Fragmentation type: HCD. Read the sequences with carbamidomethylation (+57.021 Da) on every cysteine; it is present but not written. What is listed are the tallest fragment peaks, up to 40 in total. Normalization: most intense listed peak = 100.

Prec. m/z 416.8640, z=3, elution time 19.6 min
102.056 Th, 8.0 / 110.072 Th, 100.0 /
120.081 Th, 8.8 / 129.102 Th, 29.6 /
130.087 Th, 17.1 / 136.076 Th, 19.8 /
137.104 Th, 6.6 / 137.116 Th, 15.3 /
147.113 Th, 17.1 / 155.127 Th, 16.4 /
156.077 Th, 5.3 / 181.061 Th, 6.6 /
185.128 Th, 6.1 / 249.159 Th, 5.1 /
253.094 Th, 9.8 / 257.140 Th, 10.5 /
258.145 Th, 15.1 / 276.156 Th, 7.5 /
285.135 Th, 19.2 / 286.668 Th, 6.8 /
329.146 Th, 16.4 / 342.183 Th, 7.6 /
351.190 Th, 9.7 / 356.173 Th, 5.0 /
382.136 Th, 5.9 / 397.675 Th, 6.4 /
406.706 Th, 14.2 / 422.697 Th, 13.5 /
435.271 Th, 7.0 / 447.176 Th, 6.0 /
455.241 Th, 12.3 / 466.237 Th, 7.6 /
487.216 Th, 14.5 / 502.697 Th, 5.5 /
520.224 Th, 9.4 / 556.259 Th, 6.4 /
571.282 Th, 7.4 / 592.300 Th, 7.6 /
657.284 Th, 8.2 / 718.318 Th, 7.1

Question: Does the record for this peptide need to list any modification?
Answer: No, none to report.

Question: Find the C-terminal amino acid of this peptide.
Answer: K (lysine).

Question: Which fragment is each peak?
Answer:
147.113  y1 +K
276.156  y2 +E
520.224  y4 +DE
657.284  y5 +H
329.146  y5^2
397.675  y6^2 +H
556.259  y9^2 +FAV
285.135  b2 +HF
356.173  b3 +A
455.241  b4 +V
592.300  b5 +H
422.697  b7^2 +HD
487.216  b8^2 +E
129.102  y1-H2O
130.087  y1-NH3
258.145  y2-H2O
257.140  a2
253.094  internal HD
382.136  internal HDE
102.056  imm(E)
110.072  imm(H)
120.081  imm(F)

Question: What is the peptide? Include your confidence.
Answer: HFAVHHDEEK
Match confidence: 99%
Alternative assignments: none close

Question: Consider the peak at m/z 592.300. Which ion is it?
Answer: That's b5 at m/z 592.300, in other words the first 5 residues (HFAVH), charge 1+.

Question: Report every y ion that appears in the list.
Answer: y1, y2, y4, y5, y6 and y9.